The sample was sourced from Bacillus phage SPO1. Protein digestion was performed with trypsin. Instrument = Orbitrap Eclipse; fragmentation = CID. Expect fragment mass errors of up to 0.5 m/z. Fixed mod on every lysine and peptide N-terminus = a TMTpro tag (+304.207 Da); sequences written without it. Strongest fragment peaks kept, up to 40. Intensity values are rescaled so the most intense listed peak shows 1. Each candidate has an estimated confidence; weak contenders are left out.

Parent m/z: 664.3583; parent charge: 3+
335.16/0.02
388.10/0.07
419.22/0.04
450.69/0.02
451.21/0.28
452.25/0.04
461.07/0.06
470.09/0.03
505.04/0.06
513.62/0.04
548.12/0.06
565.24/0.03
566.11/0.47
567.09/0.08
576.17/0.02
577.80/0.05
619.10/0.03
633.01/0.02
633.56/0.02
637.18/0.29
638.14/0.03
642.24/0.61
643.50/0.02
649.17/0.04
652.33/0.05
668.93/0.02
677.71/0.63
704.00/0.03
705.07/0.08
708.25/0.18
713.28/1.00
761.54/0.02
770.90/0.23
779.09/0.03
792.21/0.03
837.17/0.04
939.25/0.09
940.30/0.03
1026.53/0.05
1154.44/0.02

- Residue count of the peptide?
  It contains 13 residues.

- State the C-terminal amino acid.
  Lysine, i.e. K.

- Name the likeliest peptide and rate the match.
  TVAESFSQEAADK
Est. probability: 99%

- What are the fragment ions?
  419.22 [y5^2], 451.21 [y1], 452.25 [y1+i], 461.07 [b6-18^2], 470.09 [b6^2], 505.04 [b2], 513.62 [b7^2], 566.11 [y2], 567.09 [y2+i], 576.17 [b3], 577.80 [b8^2], 619.10 [y3-18], 637.18 [y3], 638.14 [y3+i], 642.24 [b9^2], 677.71 [b10^2], 705.07 [b4], 708.25 [y4 or y10^2], 713.28 [b11^2], 770.90 [b12^2], 792.21 [b5], 837.17 [y5], 939.25 [b6], 940.30 [b6+i], 1026.53 [b7], 1154.44 [b8]

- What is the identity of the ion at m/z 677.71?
  At m/z 677.71 the ion is b10^2, which denotes the first 10 residues (TVAESFSQEA), charge 2+.

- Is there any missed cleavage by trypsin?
  No missed cleavages.